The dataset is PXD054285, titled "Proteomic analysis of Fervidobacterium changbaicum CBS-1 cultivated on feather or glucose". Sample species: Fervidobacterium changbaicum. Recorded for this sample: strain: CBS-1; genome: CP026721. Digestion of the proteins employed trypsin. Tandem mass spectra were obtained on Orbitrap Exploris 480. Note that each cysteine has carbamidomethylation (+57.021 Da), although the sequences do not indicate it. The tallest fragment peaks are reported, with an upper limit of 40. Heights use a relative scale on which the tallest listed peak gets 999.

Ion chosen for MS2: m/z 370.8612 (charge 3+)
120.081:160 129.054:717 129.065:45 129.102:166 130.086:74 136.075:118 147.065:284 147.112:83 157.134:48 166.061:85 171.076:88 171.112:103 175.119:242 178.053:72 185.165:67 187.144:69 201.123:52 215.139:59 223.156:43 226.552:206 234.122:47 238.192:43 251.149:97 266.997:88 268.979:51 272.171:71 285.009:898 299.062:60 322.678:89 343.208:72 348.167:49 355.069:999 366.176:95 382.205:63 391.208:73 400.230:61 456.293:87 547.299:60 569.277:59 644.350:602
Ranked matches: {"TDIHPFQPR": 0.99}
Molecular formula: C50H75N15O14; Explained intensity: 23%; Backbone bonds with an ion: 6 of 8; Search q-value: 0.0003; Protein match: Probable glycine dehydrogenase (decarboxylating) subunit 2 (gcvPB, A0ABX5QRC0); Precursor neutral mass: 1109.562 Da; Termini: one end was not made by the enzyme; Order not shown by the fragments: T1-I3
Peak assignments: 175.119 is y1 +R | 272.171 is y2 +P | 400.230 is y3 +Q | 547.299 is y4 +F | 644.350 is y5 +P | 322.678 is y5²⁺ | 391.208 is y6²⁺ +H | 366.176 is internal DIH | 120.081 is immonium F